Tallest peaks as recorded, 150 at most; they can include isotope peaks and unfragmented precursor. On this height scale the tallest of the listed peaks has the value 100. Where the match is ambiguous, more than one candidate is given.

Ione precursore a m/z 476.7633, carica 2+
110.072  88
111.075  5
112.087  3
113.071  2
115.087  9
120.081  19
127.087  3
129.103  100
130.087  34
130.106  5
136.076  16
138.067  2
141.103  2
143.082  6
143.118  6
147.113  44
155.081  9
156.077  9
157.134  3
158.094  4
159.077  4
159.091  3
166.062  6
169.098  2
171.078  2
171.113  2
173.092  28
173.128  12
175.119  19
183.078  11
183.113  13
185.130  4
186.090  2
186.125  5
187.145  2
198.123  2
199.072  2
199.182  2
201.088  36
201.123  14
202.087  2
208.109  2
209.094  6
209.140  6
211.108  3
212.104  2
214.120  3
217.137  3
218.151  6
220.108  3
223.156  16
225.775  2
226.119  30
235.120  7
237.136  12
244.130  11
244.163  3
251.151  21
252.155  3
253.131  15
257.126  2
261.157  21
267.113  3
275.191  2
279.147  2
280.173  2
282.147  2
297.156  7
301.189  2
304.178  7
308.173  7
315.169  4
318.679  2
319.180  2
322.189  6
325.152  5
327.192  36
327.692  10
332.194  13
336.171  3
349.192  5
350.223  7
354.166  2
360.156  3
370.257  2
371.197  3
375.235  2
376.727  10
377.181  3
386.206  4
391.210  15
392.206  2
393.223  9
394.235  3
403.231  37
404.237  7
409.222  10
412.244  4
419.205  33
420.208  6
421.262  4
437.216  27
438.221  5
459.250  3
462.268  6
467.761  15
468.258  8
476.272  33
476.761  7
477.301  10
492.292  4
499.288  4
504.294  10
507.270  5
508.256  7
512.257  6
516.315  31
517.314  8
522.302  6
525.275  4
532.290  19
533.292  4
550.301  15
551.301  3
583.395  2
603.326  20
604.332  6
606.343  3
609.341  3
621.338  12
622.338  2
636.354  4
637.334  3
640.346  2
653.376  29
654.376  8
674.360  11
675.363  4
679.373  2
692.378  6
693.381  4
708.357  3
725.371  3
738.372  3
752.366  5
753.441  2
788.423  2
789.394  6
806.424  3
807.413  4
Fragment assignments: 110.072 -> imm(H); 111.075 -> imm(H) isotope; 115.087 -> int AA-CO; 129.103 -> y1-H2O; 130.087 -> y1-NH3; 130.106 -> y1-H2O isotope; 143.082 -> int AA; 143.118 -> int AV-CO; 147.113 -> y1; 157.134 -> int IA-CO; 158.094 -> int AN-CO; 171.113 -> int AV; 173.092 -> a2; 183.078 -> b2-H2O; 185.130 -> int IA; 186.090 -> int AN; 201.088 -> b2; 209.140 -> int VH-CO; 223.156 -> int HI-CO; 237.136 -> int VH; 244.130 -> y2-NH3; 251.151 -> int HI; 252.155 -> int HI isotope; 257.126 -> int AAN; 261.157 -> y2; 282.147 -> b3-H2O; 308.173 -> int AVH; 315.169 -> y3-NH3; 318.679 -> y6-NH3(2+); 319.180 -> y6-NH3(2+) isotope; 322.189 -> int HIA; 327.192 -> y6(2+); 327.692 -> y6(2+) isotope; 332.194 -> y3; 350.223 -> int VHI; 376.727 -> y7(2+); 386.206 -> y4-NH3; 393.223 -> int HIAA; 403.231 -> y4; 404.237 -> y4 isotope; 409.222 -> a4; 412.244 -> y8(2+); 419.205 -> b4-H2O; 420.208 -> b4-H2O isotope; 437.216 -> b4; 438.221 -> b4 isotope; 467.761 -> parent-H2O(2+); 499.288 -> y5-NH3; 516.315 -> y5; 517.314 -> y5 isotope; 522.302 -> a5; 532.290 -> b5-H2O; 533.292 -> b5-H2O isotope; 550.301 -> b5; 551.301 -> b5 isotope; 603.326 -> b6-H2O; 604.332 -> b6-H2O isotope; 621.338 -> b6; 622.338 -> b6 isotope; 636.354 -> y6-NH3; 653.376 -> y6; 654.376 -> y6 isotope; 674.360 -> b7-H2O; 675.363 -> b7-H2O isotope; 692.378 -> b7; 693.381 -> b7 isotope; 789.394 -> b8-NH3; 806.424 -> b8
Likeliest peptide: EAVHIAANK (0.99)
PTMs: none | Formula: C41H69N13O13 | Monoisotopic mass: 951.5138 Da | Stretches of unproven order: none

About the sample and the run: Digestion: trypsin. Fragmentation used: HCD.